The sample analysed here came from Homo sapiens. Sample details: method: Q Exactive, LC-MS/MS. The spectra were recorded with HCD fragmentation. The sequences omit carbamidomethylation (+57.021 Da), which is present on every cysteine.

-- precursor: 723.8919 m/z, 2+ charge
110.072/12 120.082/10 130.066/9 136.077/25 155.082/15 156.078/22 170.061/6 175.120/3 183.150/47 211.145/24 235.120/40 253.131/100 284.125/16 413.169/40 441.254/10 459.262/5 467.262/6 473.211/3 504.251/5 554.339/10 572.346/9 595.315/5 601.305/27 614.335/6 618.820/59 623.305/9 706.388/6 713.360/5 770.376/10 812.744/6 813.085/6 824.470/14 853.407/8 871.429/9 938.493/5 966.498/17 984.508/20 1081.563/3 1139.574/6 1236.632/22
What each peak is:
156.078,y1 +H
253.131,y2 +P
467.262,y4 +TI
614.335,y5 +F
824.470,y7 +PL
1139.574,y10 +GEE
1236.632,y11 +P
618.820,y11 2+
211.145,b2 +PL
623.305,b6
1081.563,b10
235.120,y2-H2O
183.150,a2
595.315,a6
155.082,PG internal
284.125,PGE internal
413.169,PGEE internal
459.262,PLFT internal
572.346,PLFTI internal
110.072,imm. H
120.082,imm. F
Best match: PLPGEEPLFTIPH
Conf.: 99%
Modifications: none
Backbone bonds with an ion: 8 of 12
Protein match: Tyrosine-protein kinase BAZ1B (BAZ1B, Q9UIG0)
Organism: Homo sapiens
Residues whose order the peaks leave open: P1-L2, G4-E6, P7-L8